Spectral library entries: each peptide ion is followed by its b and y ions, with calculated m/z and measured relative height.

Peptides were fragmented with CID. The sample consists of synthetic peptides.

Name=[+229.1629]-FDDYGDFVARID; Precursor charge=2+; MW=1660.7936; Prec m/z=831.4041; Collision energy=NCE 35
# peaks
377.239[6] b1
403.230[2] y3
446.730[1] y8++
474.267[10] y4
492.266[34] b2
528.261[1] y9++
573.336[4] y5
585.775[8] y10++
607.292[78] b3
643.288[7] y11++
708.343[100] b10++
720.404[74] y6
764.885[84] b11++
770.356[8] b4
892.452[5] y8
942.404[78] b6
1055.516[69] y9
1089.473[14] b7
1170.543[31] y10
1188.541[7] b8
1259.578[6] b9
1285.570[8] y11
//

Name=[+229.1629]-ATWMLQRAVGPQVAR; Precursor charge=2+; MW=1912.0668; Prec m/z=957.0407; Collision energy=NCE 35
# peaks
301.207[11] b1
345.224[3] y3
402.255[18] b2
473.283[2] y4
541.315[1] y10++
558.813[5] b7++
570.336[20] y5
588.334[27] b3
594.331[6] b8++
597.857[2] y11++
627.357[39] y6
643.866[10] b9++
663.377[4] y12++
672.376[6] b10++
719.375[41] b4
720.903[15] b11++
726.426[21] y7
756.417[15] y13++
784.932[82] b12++
797.463[53] y8
806.941[6] y14++
832.459[35] b5
834.466[63] b13++
869.985[100] b14++
960.517[9] b6
1081.623[4] y10
1116.619[23] b7
1187.656[12] b8
1194.707[5] y11
1286.724[39] b9
1325.747[3] y12
1343.745[21] b10
1440.798[2] b11
1568.857[5] b12
1612.874[1] y14
1667.925[8] b13
1738.962[49] b14
//

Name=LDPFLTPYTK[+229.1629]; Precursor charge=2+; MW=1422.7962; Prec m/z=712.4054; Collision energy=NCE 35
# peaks
376.276[18] y1
419.747[1] y5++
473.239[6] b4
476.289[1] y6++
477.323[7] y2
549.823[2] y7++
586.324[32] b5
598.350[88] y8++
640.387[5] y3
655.863[8] y9++
687.371[69] b6
737.440[100] y4
784.424[2] b7
838.487[49] y5
947.487[4] b8
951.571[9] y6
1048.535[6] b9
1195.692[2] y8
//

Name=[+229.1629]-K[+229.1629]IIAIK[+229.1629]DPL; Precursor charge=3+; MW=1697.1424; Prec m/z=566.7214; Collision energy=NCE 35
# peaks
294.218[29] b1++
351.223[57] y4++
407.302[100] b3++
443.284[86] y6++
499.826[29] y7++
677.991[14] b6++
701.440[14] y4
735.505[71] b7++
814.524[14] y5
885.561[43] y6
//

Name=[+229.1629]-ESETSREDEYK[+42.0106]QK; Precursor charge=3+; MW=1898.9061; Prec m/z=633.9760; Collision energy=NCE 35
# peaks
275.171[4] y2
359.213[3] b1
445.277[8] y3
446.245[6] b2
460.238[7] b6++
491.230[3] y7++
524.759[4] b7++
569.280[4] y8++
575.287[20] b3
582.273[76] b8++
608.340[22] y4
612.796[28] y9++
646.794[28] b9++
663.320[25] y10++
676.335[4] b4
728.326[38] b10++
737.383[88] y5
763.367[3] b5
771.358[5] y12++
813.378[100] b11++
852.410[5] y6
877.408[76] b12++
981.452[3] y7
1163.538[1] b8
//

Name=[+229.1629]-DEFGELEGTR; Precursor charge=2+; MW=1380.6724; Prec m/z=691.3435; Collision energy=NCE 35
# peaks
276.167[1] y2
333.188[51] y3
345.197[41] b1
462.231[5] y4
474.240[41] b2
575.315[60] y5
621.308[21] b3
678.330[13] b4
704.357[4] y6
761.379[20] y7
807.372[100] b5
908.447[49] y8
920.456[40] b6
1037.490[43] y9
1049.499[83] b7
1106.520[12] b8
1207.568[13] b9
//

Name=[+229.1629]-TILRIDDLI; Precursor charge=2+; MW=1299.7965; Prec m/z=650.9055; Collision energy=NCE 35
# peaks
331.218[2] b1
357.247[4] b4++
413.789[1] b5++
444.302[3] b2
471.303[36] b6++
485.800[1] y8++
528.816[100] b7++
557.386[4] b3
585.358[15] b8++
857.509[2] y7
970.593[2] y8
1056.625[1] b7
//

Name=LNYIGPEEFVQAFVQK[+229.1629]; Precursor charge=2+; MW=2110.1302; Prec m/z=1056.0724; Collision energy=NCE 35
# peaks
376.276[25] y1
391.198[18] b3
504.282[49] b4
561.303[5] b5
603.403[45] y3
727.398[1] y10++
750.471[76] y4
775.924[27] y11++
787.398[10] b7
804.435[47] y12++
821.508[78] y5
860.977[58] y13++
916.441[9] b8
942.509[55] y14++
949.567[100] y6
999.530[6] y15++
1048.635[5] y7
1063.510[4] b9
1162.578[14] b10
1195.704[53] y8
1290.636[11] b11
1324.746[21] y9
1361.674[14] b12
1453.789[3] y10
1508.742[11] b13
1550.842[46] y11
1607.863[95] y12
1720.947[3] y13
1735.869[9] b15
//

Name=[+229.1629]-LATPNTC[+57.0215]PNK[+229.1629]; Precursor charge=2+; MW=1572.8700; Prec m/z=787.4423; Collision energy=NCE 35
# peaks
343.254[25] b1
376.276[8] y1
414.291[38] b2
490.319[2] y2
515.339[68] b3
530.276[3] y7++
580.800[2] y8++
587.371[45] y3
616.319[12] y9++
726.435[6] b5
747.402[12] y4
827.482[6] b6
848.450[8] y5
962.493[4] y6
987.513[17] b7
1059.545[100] y7
1160.593[23] y8
1198.609[6] b9
1231.630[27] y9
//

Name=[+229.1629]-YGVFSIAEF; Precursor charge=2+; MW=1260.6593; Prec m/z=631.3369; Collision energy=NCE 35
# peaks
295.129[5] y2
366.166[5] y3
393.234[3] b1
450.255[1] b2
549.323[100] b3
566.282[7] y5
696.392[8] b4
713.350[1] y6
783.424[7] b5
869.440[2] y8
896.508[26] b6
967.545[17] b7
1096.588[5] b8
//

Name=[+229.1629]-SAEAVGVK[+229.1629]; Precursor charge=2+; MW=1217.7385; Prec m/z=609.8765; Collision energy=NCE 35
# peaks
316.221[3] y4++
317.202[22] b1
351.739[3] y5++
376.276[94] y1
388.239[22] b2
416.260[1] y6++
475.344[31] y2
517.282[70] b3
532.366[100] y3
588.319[93] b4
631.434[38] y4
687.387[57] b5
702.471[56] y5
744.409[47] b6
831.514[23] y6
843.477[69] b7
902.551[34] y7
//

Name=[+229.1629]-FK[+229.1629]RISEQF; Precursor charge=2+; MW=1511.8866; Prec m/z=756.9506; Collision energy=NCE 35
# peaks
294.145[3] y2
377.239[5] b1
390.206[2] y6++
502.344[9] b4++
510.219[2] y4
545.860[11] b5++
568.835[7] y7++
610.382[94] b6++
623.304[19] y5
674.411[100] b7++
734.497[58] b2
779.405[4] y6
890.598[3] b3
1003.682[1] b4
1090.714[2] b5
1136.662[8] y7
1219.756[4] b6
//